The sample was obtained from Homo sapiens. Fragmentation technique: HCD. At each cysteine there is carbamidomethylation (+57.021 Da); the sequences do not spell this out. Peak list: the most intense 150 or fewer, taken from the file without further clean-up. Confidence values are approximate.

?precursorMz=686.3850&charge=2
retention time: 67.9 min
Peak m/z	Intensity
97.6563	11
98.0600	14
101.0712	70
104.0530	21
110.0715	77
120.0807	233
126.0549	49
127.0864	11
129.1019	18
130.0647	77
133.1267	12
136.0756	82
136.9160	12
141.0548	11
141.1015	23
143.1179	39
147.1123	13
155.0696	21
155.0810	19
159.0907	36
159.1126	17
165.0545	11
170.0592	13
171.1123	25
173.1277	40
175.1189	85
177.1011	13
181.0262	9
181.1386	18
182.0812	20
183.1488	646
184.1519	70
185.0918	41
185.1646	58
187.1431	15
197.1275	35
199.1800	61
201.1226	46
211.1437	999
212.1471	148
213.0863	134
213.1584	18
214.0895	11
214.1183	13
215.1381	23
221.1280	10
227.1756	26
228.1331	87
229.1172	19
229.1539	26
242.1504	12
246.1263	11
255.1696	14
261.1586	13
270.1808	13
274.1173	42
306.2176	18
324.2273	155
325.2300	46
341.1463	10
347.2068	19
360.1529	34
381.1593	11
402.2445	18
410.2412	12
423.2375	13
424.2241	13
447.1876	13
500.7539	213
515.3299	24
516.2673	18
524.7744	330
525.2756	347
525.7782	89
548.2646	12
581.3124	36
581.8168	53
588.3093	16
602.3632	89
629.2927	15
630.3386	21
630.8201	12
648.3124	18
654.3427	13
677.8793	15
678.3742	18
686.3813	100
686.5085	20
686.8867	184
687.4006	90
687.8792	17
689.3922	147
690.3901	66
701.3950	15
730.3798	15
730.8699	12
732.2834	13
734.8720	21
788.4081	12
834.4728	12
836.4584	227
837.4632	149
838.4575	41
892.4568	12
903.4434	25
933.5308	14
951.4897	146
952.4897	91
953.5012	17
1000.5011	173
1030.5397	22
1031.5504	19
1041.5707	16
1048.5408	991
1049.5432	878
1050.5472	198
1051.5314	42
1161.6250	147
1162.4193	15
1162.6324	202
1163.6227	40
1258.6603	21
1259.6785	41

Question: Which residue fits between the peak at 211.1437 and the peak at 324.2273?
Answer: Subtraction gives 113.0836, which matches the residue mass of leucine or isoleucine (L/I) (113.0841).

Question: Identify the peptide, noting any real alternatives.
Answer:
* LPLPN(+0.98)FSSLNLR [near certain, 99%]

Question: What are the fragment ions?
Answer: 211.1437 is b2, 1048.5408 is y9, 1049.5432 is y9 isotope, 183.1488 is a2, 525.2756 is y9++ isotope, 524.7744 is y9++, 120.0807 is F immonium, 836.4584 is y7, 1162.6324 is y10 isotope, 1050.5472 is y9 2nd isotope, 324.2273 is b3, 837.4632 is y7 isotope, 212.1471 is b2 isotope, 689.3922 is y6, 1161.6250 is y10, 951.4897 is y8, 213.0863 is int. PN(+0.98), 686.3813 is parent++, 952.4897 is y8 isotope, 525.7782 is y9++ 2nd isotope, 602.3632 is y5, 228.1331 is int. LN, 175.1189 is y1, 184.1519 is a2 isotope, 690.3901 is y6 isotope, 325.2300 is b3 isotope, 201.1226 is int. SL, 185.0918 is int. PN(+0.98)-CO, 173.1277 is int. SL-CO, 581.3124 is y10++, 360.1529 is int. PN(+0.98)F, 515.3299 is y4, 1030.5397 is y9-H2O, 1031.5504 is y9-H2O isotope, 306.2176 is b3-H2O, 402.2445 is y3, 953.5012 is y8 2nd isotope, 447.1876 is int. PN(+0.98)FS, 214.0895 is int. PN(+0.98) isotope

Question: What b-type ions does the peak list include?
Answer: b2 and b3.

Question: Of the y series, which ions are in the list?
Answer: y1, y3, y4, y5, y6, y7, y8, y9 and y10.

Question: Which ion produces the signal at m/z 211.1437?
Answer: It is b2 at m/z 211.1437: the first 2 residues (LP), charge 1+.